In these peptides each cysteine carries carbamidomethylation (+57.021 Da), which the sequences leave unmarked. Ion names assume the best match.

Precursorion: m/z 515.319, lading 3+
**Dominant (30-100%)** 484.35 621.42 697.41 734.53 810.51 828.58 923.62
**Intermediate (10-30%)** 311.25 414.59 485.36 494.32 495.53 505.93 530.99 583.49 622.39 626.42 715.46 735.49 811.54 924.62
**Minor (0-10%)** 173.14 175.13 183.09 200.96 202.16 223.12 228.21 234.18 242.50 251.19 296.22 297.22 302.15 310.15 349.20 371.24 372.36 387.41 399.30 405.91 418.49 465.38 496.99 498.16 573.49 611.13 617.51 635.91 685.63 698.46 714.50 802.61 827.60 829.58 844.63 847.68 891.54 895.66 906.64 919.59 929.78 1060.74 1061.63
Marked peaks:
- 175.13: y1
- 387.41: y3
- 484.35: y4
- 621.42: y5
- 311.25: y5^2
- 734.53: y6
- 847.68: y7
- 573.49: y10^2
- 399.30: b3
- 626.42: b5
- 697.41: b6
- 349.20: b6^2
- 810.51: b7
- 405.91: b7^2
- 923.62: b8
- 1060.74: b9
- 530.99: b9^2
- 635.91: b11^2
- 494.32: b4-18
- 906.64: b8-17
- 371.24: a3
- 485.36: y4+i
- 622.39: y5+i
- 698.46: b6+i
- 735.49: y6+i
- 811.54: b7+i
- 924.62: b8+i
Proposed peptide: RLELNAIIHPIVR, probability 99%
Modifications: none | Formula: C70H122N22O17 | Calculated mass: 1542.9358 Da | Bond coverage: 9 of 12 | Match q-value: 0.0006 | Protein: Dephospho-CoA kinase (coaE, P63830) | Neutral mass: 1542.935 Da

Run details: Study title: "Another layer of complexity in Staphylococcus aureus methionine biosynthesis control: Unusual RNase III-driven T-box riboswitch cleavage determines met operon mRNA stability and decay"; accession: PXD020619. The sample was taken from Staphylococcus aureus subsp. aureus str. Newman. The enzyme used for digestion was trypsin. Fragment masses are of low resolution, good to about 0.5 m/z.